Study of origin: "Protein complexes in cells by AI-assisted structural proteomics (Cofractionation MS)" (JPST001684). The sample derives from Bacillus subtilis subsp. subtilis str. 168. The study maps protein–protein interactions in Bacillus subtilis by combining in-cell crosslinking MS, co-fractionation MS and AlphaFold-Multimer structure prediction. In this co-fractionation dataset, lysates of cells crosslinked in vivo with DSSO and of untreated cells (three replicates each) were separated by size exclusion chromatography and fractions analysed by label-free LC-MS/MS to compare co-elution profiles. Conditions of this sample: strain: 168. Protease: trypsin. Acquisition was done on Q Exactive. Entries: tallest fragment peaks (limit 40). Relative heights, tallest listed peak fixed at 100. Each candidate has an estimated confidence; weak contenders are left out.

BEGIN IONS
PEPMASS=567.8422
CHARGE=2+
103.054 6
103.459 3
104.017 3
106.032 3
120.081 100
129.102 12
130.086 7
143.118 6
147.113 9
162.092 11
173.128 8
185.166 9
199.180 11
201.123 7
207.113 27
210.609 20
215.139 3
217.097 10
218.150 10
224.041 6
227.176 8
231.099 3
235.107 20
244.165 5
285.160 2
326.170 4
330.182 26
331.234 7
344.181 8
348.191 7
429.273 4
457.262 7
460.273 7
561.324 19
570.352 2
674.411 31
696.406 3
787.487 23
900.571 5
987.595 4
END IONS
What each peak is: y1 147.113, y2 218.150, y3 331.234, y4 460.273, y5 561.324, y6 674.411, y7 787.487, y8 900.571, y9 987.595, b2 235.107, b3 348.191, y1-H2O 129.102, y1-NH3 130.086, y2-NH3 201.123, b2-H2O 217.097, b3-H2O 330.182, a2 207.113, LL-CO internal 199.180, LT internal 215.139, LL internal 227.176, TE internal 231.099, LTE-H2O internal 326.170, LTE internal 344.181, LLTE internal 457.262, imm F 120.081
Call: FSLLLTEIAK
Match probability: 99%
Formula: C54H91N11O15
Precursor mass error: +0.2 ppm
Bonds covered: 9 of 9
Observed mass: 1133.670 Da